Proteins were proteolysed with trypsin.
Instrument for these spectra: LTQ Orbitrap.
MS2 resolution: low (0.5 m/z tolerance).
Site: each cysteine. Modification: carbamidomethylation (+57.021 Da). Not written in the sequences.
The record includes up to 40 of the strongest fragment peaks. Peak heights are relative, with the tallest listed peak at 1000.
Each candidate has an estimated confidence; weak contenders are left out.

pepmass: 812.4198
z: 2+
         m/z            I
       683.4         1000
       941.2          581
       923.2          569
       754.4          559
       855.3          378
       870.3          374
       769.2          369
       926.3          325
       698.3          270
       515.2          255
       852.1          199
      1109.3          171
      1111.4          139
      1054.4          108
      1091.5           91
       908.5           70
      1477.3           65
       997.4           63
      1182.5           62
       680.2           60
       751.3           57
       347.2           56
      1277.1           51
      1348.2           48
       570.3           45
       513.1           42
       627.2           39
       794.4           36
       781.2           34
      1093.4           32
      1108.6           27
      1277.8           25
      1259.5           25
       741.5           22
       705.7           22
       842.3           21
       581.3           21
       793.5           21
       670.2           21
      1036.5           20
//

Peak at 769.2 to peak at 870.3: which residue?
Here the gap is 101.1, a match for threonine (T) with its residue mass of 101.0.

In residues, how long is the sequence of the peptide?
Number of residues: 19.

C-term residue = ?
Lysine (K).

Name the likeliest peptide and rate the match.
1. AAAVEAGGAATAPAPAAEK (secure)

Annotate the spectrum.
  347.2 y3
  513.1 b6
  515.2 y5
  570.3 b7
  627.2 b8
  670.2 a9
  680.2 b9-18
  683.4 y7
  698.3 b9
  705.7 y16^2
  751.3 b10-18
  754.4 y8
  769.2 b10
  842.3 a11
  852.1 b11-18
  855.3 y9
  870.3 b11
  908.5 y10-18
  923.2 b12-18
  926.3 y10
  941.2 b12
  997.4 y11
  1036.5 y12-18
  1054.4 y12
  1091.5 b14-18
  1093.4 y13-18
  1109.3 b14
  1111.4 y13
  1182.5 y14
  1259.5 b16-18

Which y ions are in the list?
y3, y5, y7, y8, y9, y10, y11, y12, y13, y14 and y16.

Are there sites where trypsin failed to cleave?
Missed cleavages: none.

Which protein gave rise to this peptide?
Os08g0464000 protein (Os08g0464000, Q6YUA7), residues 181 to 199.